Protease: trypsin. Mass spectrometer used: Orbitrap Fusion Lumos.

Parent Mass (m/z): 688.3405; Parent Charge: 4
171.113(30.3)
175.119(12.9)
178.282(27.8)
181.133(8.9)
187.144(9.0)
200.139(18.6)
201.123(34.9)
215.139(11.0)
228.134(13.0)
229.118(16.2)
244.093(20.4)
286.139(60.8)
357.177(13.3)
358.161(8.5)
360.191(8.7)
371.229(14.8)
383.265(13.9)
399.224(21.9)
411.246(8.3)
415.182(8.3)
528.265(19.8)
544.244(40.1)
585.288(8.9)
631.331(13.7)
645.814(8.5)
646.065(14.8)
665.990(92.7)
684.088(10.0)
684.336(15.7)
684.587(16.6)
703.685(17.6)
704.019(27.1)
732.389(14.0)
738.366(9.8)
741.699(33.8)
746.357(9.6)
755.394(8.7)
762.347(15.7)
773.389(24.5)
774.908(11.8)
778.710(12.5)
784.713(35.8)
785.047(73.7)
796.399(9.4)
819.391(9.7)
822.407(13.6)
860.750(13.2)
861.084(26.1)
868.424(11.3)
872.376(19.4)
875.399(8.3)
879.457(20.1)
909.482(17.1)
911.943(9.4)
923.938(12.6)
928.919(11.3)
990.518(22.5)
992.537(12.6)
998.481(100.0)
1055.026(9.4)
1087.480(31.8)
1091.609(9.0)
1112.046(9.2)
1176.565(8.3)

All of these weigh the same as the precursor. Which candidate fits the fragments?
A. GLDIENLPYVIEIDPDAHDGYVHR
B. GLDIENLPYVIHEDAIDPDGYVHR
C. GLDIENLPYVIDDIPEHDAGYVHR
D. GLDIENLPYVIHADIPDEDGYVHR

D
Matches (b and y ions) = 21 for A, 21 for B, 20 for C and 24 for D.

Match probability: 99%
What each peak is: 175.119 = y1 | 411.246 = y3 | 631.331 = y5 | 746.357 = y6 | 875.399 = y7 | 1087.480 = y9 | 544.244 = y9^2 | 762.347 = y13^2 | 868.424 = y15^2 | 998.481 = y17^2 | 665.990 = y17^3 | 1055.026 = y18^2 | 703.685 = y18^3 | 1112.046 = y19^2 | 741.699 = y19^3 | 1176.565 = y20^2 | 784.713 = y20^3 | 822.407 = y21^3 | 860.750 = y22^3 | 645.814 = y22^4 | 171.113 = b2 | 286.139 = b3 | 399.224 = b4 | 528.265 = b5 | 755.394 = b7 | 738.366 = b7-17 | 371.229 = a4 | 684.088 = precursor-17^4 | 200.139 = int NL-28 | 201.123 = int LD-28 | 228.134 = int NL | 229.118 = int LD | 244.093 = int EN | 357.177 = int IEN | 358.161 = int DIE | 360.191 = int PYV | 646.065 = y22^4 isotope | 684.336 = precursor-17^4 isotope | 684.587 = precursor-17^4 2nd isotope | 704.019 = y18^3 isotope | 785.047 = y20^3 isotope | 861.084 = y22^3 isotope